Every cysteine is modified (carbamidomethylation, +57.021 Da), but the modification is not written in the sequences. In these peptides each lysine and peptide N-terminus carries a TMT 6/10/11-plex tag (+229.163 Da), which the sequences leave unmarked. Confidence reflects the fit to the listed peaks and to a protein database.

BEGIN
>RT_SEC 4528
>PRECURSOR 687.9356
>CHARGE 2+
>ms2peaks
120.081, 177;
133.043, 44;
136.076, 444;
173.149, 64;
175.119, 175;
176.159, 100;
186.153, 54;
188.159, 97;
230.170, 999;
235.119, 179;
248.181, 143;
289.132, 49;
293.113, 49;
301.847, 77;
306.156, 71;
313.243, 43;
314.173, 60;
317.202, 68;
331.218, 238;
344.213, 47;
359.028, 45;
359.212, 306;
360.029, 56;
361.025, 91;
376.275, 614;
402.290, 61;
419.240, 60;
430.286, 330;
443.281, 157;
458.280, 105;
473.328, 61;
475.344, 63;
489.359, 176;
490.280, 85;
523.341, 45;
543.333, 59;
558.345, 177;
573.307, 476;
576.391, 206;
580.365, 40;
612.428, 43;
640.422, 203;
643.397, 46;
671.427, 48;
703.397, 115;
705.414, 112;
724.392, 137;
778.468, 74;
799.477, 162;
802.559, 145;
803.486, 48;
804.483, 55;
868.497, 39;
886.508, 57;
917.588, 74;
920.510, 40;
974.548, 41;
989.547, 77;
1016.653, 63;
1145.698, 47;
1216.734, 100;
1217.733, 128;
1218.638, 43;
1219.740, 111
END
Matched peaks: {"intact tag": 230.170, "y1": 376.275, "b3": 573.307, "a2": 430.286, "b1": 359.212, "a1": 331.218, "y3": 576.391, "y2": 489.359, "b5": 799.477, "y5": 802.559, "b2": 458.280, "y6": 917.588, "y7": 1016.653, "b6": 886.508, "b6-18": 868.497}
Sequence: EVDLLSLK
Confidence: 0.99
Could also be: none found
Modifications: only the fixed ones; Molecular formula: C57[13C]8H113N11[15N]2O18; Calculated monoisotopic mass: 1373.8536 Da; Mass error: +2.2 ppm; Share of listed intensity explained: 47%; Residues the ladder does not order: none

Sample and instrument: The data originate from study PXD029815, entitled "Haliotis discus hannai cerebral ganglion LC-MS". The origin of the sample is Haliotis discus hannai. Sample conditions: run type: fraction series; material: cerebral ganglion; time of day: 00:00 (group D) and 12:00 (group L) mixed in TMT set. Protease for the digest: trypsin. Instrument: LTQ FT, HCD.